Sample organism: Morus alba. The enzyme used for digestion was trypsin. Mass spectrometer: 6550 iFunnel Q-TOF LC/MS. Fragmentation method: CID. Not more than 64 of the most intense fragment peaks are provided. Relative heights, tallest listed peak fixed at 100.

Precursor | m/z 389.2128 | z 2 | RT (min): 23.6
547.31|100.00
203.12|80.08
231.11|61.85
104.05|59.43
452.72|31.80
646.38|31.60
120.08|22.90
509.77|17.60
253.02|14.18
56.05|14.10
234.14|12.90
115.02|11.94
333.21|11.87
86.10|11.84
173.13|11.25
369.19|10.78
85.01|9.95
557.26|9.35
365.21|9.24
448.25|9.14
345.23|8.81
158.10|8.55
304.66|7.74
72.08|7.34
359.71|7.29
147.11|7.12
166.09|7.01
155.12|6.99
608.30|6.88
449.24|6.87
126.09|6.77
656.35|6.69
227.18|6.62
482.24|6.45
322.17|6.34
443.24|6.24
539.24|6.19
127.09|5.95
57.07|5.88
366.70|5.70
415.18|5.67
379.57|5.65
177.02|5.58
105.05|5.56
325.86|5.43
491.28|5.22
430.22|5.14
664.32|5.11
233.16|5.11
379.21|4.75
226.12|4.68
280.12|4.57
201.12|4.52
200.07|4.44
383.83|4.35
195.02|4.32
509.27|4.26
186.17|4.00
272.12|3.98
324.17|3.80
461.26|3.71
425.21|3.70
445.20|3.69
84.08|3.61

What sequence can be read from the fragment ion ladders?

With a charge of 2+, the precursor at m/z 389.2128 amounts to 776.411 Da as a neutral molecule.

The y-ion series, read from the C-terminus, with a start of 19.018 (water plus a proton):
y1 147.11: +128.09 = K
y2 234.14: +87.03 = S
y3 333.21: +99.07 = V
y4 448.25: +115.04 = D
y5 547.31: +99.06 = V
y6 646.38: +99.07 = V
What is left from the last y ion to MH+: 131.04 = M

It matches MVVDVSK, which is 776.410 Da by calculation.

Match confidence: firm
Ions assigned: y1 at 147.11, y2 at 234.14, y3 at 333.21, y4 at 448.25, y5 at 547.31, y6 at 646.38, b2 at 231.11, a2 at 203.12, imm. V at 72.08, imm. K-17 at 84.08, imm. M at 104.05, imm. M M+1 at 105.05